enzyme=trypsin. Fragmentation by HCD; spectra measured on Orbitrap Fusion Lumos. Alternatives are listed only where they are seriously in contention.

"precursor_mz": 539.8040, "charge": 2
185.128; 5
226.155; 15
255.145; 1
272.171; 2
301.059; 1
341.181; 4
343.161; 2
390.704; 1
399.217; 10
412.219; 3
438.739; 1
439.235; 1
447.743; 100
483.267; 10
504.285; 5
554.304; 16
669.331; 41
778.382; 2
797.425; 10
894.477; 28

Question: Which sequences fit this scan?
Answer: ALPKDAPNPR (confidence 99%)

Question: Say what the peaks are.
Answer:
mz,ion
447.743,y8 2+
669.331,y6
894.477,y8
554.304,y5
226.155,internal PK
483.267,y4
797.425,y7
399.217,y7 2+
185.128,b2
504.285,y9 2+
341.181,internal PKD
412.219,internal PKDA
272.171,y2
255.145,y2-NH3
438.739,y8-H2O 2+
390.704,y7-NH3 2+